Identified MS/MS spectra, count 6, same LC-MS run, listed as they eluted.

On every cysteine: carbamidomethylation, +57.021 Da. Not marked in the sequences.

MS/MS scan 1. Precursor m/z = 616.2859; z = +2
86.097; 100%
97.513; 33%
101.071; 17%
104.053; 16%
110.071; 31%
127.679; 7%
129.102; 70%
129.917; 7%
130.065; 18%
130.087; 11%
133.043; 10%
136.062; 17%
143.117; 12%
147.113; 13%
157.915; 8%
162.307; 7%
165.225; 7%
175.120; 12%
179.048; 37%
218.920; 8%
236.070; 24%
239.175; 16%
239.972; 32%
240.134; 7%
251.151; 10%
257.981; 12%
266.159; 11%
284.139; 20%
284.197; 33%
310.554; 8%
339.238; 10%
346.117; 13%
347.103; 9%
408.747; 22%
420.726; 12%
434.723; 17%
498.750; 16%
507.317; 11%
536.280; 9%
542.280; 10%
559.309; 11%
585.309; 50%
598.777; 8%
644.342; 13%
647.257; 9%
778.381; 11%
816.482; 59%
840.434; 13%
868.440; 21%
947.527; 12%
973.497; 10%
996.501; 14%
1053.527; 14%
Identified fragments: 101.071 Imm-Q, 133.043 Imm-C(cam), 179.048 y1, 236.070 y2, 346.117 y3-H2O, 347.103 y3-NH3, 434.723 b7++, 498.750 b8++, 585.309 b5, 647.257 y5, 868.440 b7, 996.501 b8, 1053.527 b9
Proposed sequence: KNRADPWQGC
Conf.: 0.90

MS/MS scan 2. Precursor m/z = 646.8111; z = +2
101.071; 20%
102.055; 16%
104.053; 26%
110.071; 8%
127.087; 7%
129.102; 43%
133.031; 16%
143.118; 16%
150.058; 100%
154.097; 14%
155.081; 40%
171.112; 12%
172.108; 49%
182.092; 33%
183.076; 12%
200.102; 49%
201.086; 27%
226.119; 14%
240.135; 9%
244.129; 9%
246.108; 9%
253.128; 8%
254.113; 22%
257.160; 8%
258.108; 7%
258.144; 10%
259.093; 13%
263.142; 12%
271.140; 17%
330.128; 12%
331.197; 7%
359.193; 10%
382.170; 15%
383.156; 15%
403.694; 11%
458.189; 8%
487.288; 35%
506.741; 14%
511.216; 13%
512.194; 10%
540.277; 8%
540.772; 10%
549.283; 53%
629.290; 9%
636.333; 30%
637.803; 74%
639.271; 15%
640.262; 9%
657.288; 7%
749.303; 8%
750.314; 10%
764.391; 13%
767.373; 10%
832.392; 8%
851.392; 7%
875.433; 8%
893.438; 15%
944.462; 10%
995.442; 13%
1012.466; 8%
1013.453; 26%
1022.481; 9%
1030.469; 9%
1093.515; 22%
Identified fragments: 101.071 a1, 102.055 Imm-E, 104.053 Imm-M, 143.118 internal GI-CO, 150.058 y1, 171.112 internal GI, 172.108 a2, 182.092 b2-H2O, 183.076 b2-NH3, 200.102 b2, 201.086 internal AE, 240.135 internal SGI-H2O, 246.108 internal TSG, 253.128 b3-H2O, 254.113 b3-NH3, 257.160 internal QK, 258.108 internal EQ, 258.144 internal SGI, 259.093 internal EE, 263.142 y2, 271.140 b3, 330.128 internal AEE, 359.193 internal TSGI, 382.170 b4-H2O, 383.156 b4-NH3, 458.189 internal AEEQ, 506.741 b10-H2O++, 511.216 b5-H2O, 512.194 b5-NH3, 629.290 a6, 636.333 y6, 637.803 prec-H2O++, 639.271 b6-H2O, 640.262 b6-NH3, 657.288 b6, 764.391 y7, 767.373 b7-H2O, 875.433 y8-H2O, 893.438 y8, 1012.466 b10-H2O, 1013.453 b10-NH3, 1022.481 y9, 1030.469 b10, 1093.515 y10
Proposed sequence: QAAEEQKTSGIM
Conf.: 0.99

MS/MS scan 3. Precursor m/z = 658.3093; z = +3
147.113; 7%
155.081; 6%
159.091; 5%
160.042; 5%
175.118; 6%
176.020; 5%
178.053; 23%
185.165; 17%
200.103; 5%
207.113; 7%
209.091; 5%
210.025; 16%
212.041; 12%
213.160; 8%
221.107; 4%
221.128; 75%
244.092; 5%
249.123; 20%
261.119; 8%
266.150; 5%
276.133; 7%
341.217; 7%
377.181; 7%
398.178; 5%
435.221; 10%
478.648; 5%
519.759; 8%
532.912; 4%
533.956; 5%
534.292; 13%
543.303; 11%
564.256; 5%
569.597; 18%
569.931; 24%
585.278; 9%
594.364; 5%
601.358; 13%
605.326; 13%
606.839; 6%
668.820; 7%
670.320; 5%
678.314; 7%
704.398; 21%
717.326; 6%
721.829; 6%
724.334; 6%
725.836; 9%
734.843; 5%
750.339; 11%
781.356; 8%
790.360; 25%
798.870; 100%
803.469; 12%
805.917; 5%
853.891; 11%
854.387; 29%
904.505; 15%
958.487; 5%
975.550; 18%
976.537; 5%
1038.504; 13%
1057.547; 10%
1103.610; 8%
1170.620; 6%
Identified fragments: 155.081 internal PG, 159.091 Imm-W, 221.128 a2, 244.092 y2-NH3, 249.123 b2, 261.119 y2, 276.133 internal FQ, 377.181 b3, 398.178 y3, 519.759 y9++, 532.912 y14+++, 585.278 y10++, 670.320 y6, 678.314 y11++, 721.829 y12++, 750.339 y13++, 790.360 y14-NH3++, 798.870 y14++, 853.891 y15-H2O++, 854.387 y15-NH3++, 1038.504 y9
Proposed sequence: TFQPGSWMPRDGKSHNQ
Conf.: 0.99

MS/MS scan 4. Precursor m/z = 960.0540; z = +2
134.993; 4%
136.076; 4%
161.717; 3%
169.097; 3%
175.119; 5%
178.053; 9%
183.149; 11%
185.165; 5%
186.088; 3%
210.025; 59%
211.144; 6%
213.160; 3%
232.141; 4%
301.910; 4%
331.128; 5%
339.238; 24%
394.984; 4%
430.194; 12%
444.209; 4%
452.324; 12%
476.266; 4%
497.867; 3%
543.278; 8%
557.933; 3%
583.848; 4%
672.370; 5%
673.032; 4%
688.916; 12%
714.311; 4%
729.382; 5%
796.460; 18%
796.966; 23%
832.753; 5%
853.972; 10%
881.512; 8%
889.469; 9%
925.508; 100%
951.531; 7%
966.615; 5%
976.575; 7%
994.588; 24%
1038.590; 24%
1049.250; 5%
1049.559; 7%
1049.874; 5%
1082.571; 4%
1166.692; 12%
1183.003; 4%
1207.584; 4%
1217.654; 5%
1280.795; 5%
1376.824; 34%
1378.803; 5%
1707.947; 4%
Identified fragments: 169.097 internal AP, 175.119 y1, 183.149 internal PI-CO, 185.165 a2, 211.144 internal PI, 213.160 b2, 232.141 y2, 339.238 internal PIK, 452.324 internal PIKI, 543.278 b6, 583.848 y11++, 672.370 y6, 688.916 y13++, 729.382 y7, 796.460 y16++, 796.966 y16++ iso1, 853.972 y17++, 881.512 b9, 925.508 y9, 951.531 prec-NH3++, 976.575 b10-H2O, 994.588 b10, 1038.590 y10, 1166.692 y11, 1376.824 y13
Proposed sequence: VLDSGAPIKIPVGPETLGR
Conf.: 0.99

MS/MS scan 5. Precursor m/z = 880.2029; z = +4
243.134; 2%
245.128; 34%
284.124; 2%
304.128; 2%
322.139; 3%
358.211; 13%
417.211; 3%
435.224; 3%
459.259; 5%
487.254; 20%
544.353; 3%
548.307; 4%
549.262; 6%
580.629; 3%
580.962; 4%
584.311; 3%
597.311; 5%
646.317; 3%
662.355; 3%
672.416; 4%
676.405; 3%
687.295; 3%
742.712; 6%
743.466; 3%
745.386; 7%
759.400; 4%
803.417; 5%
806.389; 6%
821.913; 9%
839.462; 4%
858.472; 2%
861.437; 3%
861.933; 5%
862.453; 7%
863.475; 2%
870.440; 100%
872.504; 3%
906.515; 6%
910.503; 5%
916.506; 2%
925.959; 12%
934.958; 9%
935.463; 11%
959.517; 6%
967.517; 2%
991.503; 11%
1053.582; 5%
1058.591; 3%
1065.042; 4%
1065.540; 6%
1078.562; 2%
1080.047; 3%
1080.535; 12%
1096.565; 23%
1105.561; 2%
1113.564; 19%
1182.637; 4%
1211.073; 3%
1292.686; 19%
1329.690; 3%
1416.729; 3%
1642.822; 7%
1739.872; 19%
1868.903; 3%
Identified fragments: 243.134 internal IE, 245.128 internal PF, 284.124 internal GEP, 304.128 b3-H2O, 322.139 b3, 358.211 internal PFI, 417.211 b4-H2O, 435.224 b4, 487.254 internal PFIE, 544.353 y4, 548.307 b5, 580.629 y14+++, 580.962 y14+++ iso1, 584.311 internal PFIEP, 597.311 b11++, 672.416 y5, 676.405 b6, 687.295 internal PPESFE, 742.712 y18+++, 821.913 y13++, 839.462 b7, 861.437 y14-H2O++, 861.933 y14-NH3++, 870.440 y14++, 906.515 y7, 910.503 b8, 925.959 y15-H2O++, 934.958 y15++, 935.463 y15++ iso1, 967.517 b9, 991.503 y16++, 1053.582 y8, 1065.042 y17++, 1065.540 y17++ iso1, 1078.562 b10-H2O, 1096.565 b10, 1113.564 y18++, 1292.686 b12, 1329.690 y10, 1416.729 y11, 1642.822 y13, 1739.872 y14, 1868.903 y15
Proposed sequence: YASLLKYAGEPVPFIEPPESFEFYAQQLRK
Conf.: 0.99

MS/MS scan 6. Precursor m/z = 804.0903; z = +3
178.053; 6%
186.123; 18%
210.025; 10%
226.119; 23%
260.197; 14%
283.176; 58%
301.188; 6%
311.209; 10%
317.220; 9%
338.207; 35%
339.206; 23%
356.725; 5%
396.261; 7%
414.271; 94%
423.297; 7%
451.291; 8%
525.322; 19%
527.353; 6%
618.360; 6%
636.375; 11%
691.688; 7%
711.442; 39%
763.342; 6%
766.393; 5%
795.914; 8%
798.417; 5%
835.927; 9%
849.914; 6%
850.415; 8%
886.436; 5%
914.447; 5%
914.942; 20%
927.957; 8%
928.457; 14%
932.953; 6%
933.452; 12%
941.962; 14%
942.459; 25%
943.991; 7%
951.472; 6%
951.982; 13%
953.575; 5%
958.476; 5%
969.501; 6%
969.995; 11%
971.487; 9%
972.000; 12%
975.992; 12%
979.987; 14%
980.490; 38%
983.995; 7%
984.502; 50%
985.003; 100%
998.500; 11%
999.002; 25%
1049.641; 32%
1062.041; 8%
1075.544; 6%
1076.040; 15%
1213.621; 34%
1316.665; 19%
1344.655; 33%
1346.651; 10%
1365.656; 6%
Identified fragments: 338.207 b3-H2O, 711.442 b6, 766.393 y18+++, 798.417 prec-NH3+++, 849.914 b14++, 850.415 y13++, 914.447 y14++, 953.575 b8, 969.501 y15-H2O++, 969.995 y15-NH3++, 975.992 b16-NH3++, 1075.544 y17-H2O++, 1076.040 y17-NH3++, 1213.621 y9
Proposed sequence: LELVQKELEDTRDEIRHMR
Conf.: 0.90

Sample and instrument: Species in the dataset: Homo sapiens and Mus musculus. Digestion of the proteins employed trypsin. Instrument | Q Exactive.